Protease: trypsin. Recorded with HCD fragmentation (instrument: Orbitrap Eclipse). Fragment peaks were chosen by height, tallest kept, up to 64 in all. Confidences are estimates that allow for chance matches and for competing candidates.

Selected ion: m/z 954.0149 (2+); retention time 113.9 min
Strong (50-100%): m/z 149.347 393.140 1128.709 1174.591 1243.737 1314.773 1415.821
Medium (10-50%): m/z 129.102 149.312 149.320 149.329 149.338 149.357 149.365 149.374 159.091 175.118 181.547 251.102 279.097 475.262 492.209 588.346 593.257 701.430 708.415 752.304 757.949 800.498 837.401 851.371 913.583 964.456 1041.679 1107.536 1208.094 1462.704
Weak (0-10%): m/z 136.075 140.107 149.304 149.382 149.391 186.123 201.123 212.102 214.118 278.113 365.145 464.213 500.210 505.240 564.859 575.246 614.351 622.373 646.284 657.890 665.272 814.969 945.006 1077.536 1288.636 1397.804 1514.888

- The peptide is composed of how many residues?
  18 amino acid residues.

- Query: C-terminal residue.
  Arginine (R)

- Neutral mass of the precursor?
  Subtract 1.00728 from the m/z and multiply the result by 2: 1906.015 Da.

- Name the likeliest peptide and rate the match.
  DYNVTAN(+0.98)SKLVIITAGAR
Conf.: 99%

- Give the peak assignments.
  imm(Y) 136.075
y1 175.118
internal-NV-CO 186.123
internal-VT 201.123
internal-NV 214.118
a2 251.102
internal-YN 278.113
b2 279.097
a3 365.145
b3 393.140
a4 464.213
y5 475.262
b4 492.209
y11²⁺ 564.859
b5-H2O 575.246
y6 588.346
b5 593.257
y12²⁺ 622.373
b6-H2O 646.284
y13²⁺ 657.890
y7 701.430
y14²⁺ 708.415
y15²⁺ 757.949
y8 800.498
y16²⁺ 814.969
y9 913.583
precursor-H2O²⁺ 945.006
y10 1041.679
b10 1107.536
y11 1128.709
y12 1243.737
y13 1314.773
y14-H2O 1397.804
y14 1415.821
y15 1514.888

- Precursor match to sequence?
  Theoretical m/z 954.0153; mass error -0.4 ppm.

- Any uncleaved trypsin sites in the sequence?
  The number of missed sites is 1: after K9.

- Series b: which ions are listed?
  b2, b3, b4, b5 and b10.

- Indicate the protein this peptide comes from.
  L-lactate dehydrogenase A chain (LDHA, P00338, Homo sapiens), residues 82 to 99.